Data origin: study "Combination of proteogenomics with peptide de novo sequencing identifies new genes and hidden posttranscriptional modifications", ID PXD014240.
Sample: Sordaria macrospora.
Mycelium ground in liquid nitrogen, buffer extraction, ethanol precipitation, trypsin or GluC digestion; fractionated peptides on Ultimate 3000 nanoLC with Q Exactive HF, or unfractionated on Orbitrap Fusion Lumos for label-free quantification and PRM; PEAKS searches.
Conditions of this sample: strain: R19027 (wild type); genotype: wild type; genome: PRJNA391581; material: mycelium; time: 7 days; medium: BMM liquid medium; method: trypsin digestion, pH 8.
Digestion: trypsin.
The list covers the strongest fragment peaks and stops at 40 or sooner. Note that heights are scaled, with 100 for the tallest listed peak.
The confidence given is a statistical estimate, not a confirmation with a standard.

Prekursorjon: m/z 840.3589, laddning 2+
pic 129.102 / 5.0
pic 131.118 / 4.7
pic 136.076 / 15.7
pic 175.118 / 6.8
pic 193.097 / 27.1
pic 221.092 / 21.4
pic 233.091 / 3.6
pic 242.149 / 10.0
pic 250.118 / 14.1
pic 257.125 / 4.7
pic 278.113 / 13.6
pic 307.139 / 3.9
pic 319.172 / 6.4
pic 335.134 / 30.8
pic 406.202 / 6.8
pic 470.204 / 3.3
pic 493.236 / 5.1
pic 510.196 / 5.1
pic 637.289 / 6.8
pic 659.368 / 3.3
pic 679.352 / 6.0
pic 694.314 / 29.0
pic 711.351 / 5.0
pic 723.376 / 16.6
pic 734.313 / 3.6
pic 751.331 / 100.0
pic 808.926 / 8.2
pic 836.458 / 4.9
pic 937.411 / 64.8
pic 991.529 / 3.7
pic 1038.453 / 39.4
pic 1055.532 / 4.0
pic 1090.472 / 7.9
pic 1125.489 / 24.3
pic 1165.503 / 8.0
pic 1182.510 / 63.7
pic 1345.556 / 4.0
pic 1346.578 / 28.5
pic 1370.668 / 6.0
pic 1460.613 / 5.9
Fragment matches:
| m/z | ion |
|---|---|
| 751.331 | y9 |
| 937.411 | y10 |
| 1182.510 | y13 |
| 1038.453 | y11 |
| 335.134 | b3 |
| 694.314 | y8 |
| 193.097 | a2 |
| 1125.489 | y12 |
| 221.092 | b2 |
| 136.076 | imm(Y) |
| 250.118 | internal YN-CO |
| 278.113 | internal YN |
| 175.118 | y1 |
| 637.289 | y7 |
| 406.202 | y4 |
| 319.172 | y3 |
| 493.236 | y5 |
| 307.139 | a3 |
What it could be:
* GYNYGSTWGGGSSSGSR (0.99)
Chemical formula: C70H98N22O27; Precursor mass error: +3.6 ppm; Bonds covered: 13 of 16; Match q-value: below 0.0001; From protein: Store-operated calcium entry-associated regulatory factor (SMACR_02010, A0A8S8ZUH7); Protein positions: 311-327; Observed mass: 1678.703 Da